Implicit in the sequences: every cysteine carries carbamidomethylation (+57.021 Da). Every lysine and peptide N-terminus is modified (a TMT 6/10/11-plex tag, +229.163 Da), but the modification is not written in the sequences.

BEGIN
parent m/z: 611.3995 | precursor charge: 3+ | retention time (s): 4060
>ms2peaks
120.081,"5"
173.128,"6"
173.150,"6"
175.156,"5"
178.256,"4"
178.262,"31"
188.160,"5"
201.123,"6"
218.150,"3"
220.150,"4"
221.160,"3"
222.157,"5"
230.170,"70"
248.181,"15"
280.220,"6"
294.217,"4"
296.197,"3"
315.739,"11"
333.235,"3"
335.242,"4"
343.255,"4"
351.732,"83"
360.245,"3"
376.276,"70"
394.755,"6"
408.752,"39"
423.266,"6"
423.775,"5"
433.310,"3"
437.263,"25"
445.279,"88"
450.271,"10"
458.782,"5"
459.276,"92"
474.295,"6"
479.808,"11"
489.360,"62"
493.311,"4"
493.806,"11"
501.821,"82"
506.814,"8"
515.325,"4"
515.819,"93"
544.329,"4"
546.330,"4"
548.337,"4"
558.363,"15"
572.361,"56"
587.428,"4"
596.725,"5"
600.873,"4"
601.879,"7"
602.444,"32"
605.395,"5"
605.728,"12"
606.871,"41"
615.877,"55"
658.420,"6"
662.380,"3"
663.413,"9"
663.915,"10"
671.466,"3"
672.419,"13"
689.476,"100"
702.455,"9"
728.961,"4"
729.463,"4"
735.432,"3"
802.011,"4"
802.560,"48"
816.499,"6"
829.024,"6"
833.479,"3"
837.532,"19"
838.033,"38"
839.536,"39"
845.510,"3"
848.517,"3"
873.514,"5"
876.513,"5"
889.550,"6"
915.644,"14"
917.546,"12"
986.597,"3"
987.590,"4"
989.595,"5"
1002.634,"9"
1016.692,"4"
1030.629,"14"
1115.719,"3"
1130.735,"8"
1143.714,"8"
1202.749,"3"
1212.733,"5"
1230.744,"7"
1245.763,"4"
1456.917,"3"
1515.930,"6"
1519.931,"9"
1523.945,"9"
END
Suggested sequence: KDNTLLSLLK
ID confidence: 0.99
PTMs: only the fixed ones | Chemical formula: C75[13C]12H153N16[15N]3O22 | Intensity explained: 64% | Bonds covered: 9 of 9
Marked peaks:
689.476: y4
515.819: b5++
459.276: b4++
351.732: b2++
376.276: y1
230.170: tag ion
489.360: y2
572.361: b6++
615.877: b7++
802.560: y5
606.871: b7-H2O++
408.752: b3++
602.444: y3
1030.629: b5
915.644: y6
672.419: b8++
605.728: prec-NH3+++
917.546: b4
663.915: b8-H2O++ M+1
450.271: b4-H2O++
663.413: b8-H2O++
1002.634: a5
702.455: b2
1130.735: y8
1143.714: b6
506.814: b5-H2O++
1230.744: b7
816.499: b3
889.550: a4
173.128: internal-LS-CO
201.123: internal-LS
1212.733: b7-H2O
605.395: prec-H2O+++
1245.763: y9
294.217: b1++
587.428: b1
1016.692: y7
729.463: b9++ M+1
728.961: b9++
1202.749: a7
1115.719: a6
671.466: y4-H2O
1456.917: b9

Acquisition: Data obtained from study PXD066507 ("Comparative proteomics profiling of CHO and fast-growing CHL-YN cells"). Source organism: Cricetulus griseus. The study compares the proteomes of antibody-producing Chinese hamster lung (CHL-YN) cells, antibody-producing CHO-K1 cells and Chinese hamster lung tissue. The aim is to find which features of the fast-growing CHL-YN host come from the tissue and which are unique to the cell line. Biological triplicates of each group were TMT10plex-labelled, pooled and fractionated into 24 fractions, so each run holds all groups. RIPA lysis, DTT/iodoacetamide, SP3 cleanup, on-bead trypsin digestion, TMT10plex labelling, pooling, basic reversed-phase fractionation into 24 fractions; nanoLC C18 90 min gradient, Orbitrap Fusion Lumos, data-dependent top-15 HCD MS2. Recorded for this sample: tmt channels: CHO-K1-IgG cells, CHL-YN-IgG cells, lung tissue (triplicates); fraction: 23. Digested with trypsin. Instrument = Orbitrap Fusion Lumos; fragmentation = HCD.